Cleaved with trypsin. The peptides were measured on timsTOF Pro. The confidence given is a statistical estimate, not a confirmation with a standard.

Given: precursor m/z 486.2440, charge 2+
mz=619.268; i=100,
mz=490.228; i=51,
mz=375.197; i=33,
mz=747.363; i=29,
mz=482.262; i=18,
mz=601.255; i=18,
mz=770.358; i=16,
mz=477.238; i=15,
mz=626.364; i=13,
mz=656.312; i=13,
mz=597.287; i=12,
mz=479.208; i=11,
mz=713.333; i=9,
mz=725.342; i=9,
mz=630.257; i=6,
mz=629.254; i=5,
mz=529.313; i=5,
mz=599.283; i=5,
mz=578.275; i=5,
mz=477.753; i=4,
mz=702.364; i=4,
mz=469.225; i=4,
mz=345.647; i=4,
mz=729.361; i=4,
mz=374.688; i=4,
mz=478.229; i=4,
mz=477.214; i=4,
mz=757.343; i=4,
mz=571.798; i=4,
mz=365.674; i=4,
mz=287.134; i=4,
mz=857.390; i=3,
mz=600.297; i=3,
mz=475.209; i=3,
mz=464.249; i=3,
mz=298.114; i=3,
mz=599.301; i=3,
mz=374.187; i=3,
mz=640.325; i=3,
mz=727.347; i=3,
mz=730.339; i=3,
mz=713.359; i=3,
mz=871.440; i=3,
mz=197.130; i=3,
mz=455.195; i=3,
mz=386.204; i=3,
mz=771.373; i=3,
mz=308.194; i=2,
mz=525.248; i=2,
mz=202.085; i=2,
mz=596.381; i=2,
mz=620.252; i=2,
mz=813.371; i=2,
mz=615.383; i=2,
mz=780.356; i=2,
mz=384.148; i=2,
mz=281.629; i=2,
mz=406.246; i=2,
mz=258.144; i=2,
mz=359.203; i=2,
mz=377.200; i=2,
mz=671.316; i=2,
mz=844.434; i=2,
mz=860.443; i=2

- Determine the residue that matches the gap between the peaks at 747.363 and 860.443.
  A residue mass of 113.084, that of leucine or isoleucine (L/I), matches the observed gap of 113.080.

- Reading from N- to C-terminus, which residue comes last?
  R (arginine).

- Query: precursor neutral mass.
  Result 970.473 Da; calc: (m/z − 1.00728) × 2.

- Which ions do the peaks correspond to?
  - a2+, 197.130
- int. KE, 258.144
- y2-NH3+, 287.134
- y6-NH3++, 365.674
- y6++, 374.187
- y3+, 375.197
- b4-H2O+, 464.249
- precursor-H2O++, 477.238
- b4+, 482.262
- y4+, 490.228
- b5+, 597.287
- y5-H2O+, 601.255
- y5+, 619.268
- y6-H2O+, 729.361
- y6-NH3+, 730.339
- y6+, 747.363
- b7-NH3+, 780.356
- y7+, 860.443

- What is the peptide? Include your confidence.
  (pyro)-QLKEDAER 0.99

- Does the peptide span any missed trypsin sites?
  The chain stayed uncut after K3, which makes 1.

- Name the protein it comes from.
  Guanine nucleotide-binding protein G(O) subunit alpha (XAT740_LOCUS38743, A0A815S382, Adineta ricciae), residues 46 to 53 (not unique: other genes encoding it, 11).